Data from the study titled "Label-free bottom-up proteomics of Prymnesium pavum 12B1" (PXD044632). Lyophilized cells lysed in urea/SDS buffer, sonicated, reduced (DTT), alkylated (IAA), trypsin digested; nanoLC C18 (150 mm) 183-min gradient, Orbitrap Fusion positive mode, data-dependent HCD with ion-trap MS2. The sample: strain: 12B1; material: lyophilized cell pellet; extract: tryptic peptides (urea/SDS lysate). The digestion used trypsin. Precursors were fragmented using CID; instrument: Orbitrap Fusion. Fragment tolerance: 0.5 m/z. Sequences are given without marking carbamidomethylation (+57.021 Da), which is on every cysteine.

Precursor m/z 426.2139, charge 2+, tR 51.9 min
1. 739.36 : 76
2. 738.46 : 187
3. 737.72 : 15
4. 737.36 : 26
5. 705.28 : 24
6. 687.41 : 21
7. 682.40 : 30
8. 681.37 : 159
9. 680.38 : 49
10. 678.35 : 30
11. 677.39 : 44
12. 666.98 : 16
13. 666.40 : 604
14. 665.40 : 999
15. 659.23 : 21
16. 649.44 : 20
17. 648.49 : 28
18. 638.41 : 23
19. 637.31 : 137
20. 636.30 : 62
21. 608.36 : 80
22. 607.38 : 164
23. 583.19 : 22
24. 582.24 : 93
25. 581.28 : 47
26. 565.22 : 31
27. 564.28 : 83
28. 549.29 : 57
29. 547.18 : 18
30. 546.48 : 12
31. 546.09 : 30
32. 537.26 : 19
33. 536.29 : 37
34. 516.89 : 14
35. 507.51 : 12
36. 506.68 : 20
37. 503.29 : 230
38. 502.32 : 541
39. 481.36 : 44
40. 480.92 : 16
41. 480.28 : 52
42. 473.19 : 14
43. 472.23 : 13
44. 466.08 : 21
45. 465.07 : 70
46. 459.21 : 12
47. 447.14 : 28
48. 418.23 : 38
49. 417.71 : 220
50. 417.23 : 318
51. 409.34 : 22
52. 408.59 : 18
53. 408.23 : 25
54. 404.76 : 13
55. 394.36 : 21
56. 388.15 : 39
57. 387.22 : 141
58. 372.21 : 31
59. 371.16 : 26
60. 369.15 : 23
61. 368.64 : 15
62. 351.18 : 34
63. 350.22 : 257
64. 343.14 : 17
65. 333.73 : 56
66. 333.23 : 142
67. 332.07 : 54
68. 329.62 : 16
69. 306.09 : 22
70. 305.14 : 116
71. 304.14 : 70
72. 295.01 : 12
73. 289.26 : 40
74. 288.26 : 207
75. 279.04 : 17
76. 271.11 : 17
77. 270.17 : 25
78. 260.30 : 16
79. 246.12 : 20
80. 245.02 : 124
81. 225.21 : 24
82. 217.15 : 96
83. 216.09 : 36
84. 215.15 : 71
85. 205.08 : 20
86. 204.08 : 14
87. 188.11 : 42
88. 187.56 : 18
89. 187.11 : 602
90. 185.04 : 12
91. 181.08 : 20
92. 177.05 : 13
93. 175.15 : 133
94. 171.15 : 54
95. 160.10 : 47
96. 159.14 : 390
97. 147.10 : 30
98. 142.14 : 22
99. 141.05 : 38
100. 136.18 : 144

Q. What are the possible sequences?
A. DAYDVIR [almost certain, 99%]

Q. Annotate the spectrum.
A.
- y5, 665.40
- b2, 187.11
- y4, 502.32
- a2, 159.14
- parent-H2O^2+, 417.23
- b3, 350.22
- y4 13C, 503.29
- y2, 288.26
- imm. Y, 136.18
- y5^2+, 333.23
- y3, 387.22
- y1, 175.15
- b5, 564.28
- b3-H2O, 332.07
- b6, 677.39
- y3 13C, 388.15
- b3 13C, 351.18
- b5 13C, 565.22
- b4-H2O, 447.14

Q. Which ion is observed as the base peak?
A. The peak at m/z 665.40 is assigned to y5, which represents the last 5 residues (YDVIR), charge 1+.